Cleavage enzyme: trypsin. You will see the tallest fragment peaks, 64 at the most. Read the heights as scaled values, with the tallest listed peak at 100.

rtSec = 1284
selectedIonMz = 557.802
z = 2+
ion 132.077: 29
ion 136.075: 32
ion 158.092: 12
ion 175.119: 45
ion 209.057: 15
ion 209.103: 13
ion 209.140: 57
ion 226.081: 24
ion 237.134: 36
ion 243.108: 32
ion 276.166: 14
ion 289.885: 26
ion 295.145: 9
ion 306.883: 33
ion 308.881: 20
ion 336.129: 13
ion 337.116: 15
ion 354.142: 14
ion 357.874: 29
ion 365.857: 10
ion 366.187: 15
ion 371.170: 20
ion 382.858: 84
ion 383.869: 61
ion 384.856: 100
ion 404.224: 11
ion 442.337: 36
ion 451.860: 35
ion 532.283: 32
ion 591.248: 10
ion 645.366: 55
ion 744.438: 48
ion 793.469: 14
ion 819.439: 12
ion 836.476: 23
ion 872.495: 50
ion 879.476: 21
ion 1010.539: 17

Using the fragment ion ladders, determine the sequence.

The precursor m/z of 557.802 at charge 2+ translates to a neutral mass of 1113.589 Da.

y series, read from the C-terminus, beginning at water plus a proton (19.018):
y1 175.119: +156.101 = R
y2 276.166: +101.047 = T
y3 404.224: +128.058 = Q
y4 532.283: +128.059 = Q
y5 645.366: +113.083 = L/I
y6 744.438: +99.072 = V
y7 872.495: +128.057 = Q
What remains between the final y ion and the whole peptide (MH+)? 242.10 = a gap, perhaps N + Q

From the N-terminus, the b series, with one proton (1.007) as its origin:
b2 243.108: +242.101 = a gap, perhaps N + Q
b3 371.170: +128.062 = Q

Combined: (242.101 Da)QVLQQTR. These steps give only the mass of each gap. Mass does not tell L from I, so L stands for either.

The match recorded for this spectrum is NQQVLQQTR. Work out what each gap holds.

- NQ: calculated 242.102, observed 242.101
Calculated mass 1113.589 Da; observed 1113.589 Da.

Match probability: 99%
Peak assignments: 645.366 y5, 872.495 y7, 744.438 y6, 175.119 y1, 243.108 b2, 532.283 y4, 226.081 b2-17, 371.170 b3, 276.166 y2, 354.142 b3-17, 158.092 y1-17, 404.224 y3